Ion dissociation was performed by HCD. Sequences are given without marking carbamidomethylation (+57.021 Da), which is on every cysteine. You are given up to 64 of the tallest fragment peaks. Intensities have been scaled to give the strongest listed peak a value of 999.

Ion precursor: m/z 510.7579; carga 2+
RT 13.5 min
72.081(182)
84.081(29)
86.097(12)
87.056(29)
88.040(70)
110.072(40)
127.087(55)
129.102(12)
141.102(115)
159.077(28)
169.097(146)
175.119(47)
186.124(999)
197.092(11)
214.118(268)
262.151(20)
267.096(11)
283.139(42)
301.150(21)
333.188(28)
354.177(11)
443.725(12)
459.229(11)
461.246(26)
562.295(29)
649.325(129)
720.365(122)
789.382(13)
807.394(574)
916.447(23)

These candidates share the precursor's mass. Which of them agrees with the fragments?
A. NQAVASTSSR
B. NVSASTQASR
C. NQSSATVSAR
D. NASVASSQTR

B
Series b and y, matched ions: 2 for A, 10 for B, 2 for C and 2 for D.

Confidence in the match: 99%
Labelled peaks:
mz,ion
175.119,y1
262.151,y2
333.188,y3
461.246,y4
562.295,y5
649.325,y6
720.365,y7
807.394,y8
214.118,b2
301.150,b3
789.382,y8-H2O
197.092,b2-NH3
283.139,b3-H2O
354.177,b4-H2O
87.056,a1
186.124,a2
159.077,int(SA)
72.081,imm(V)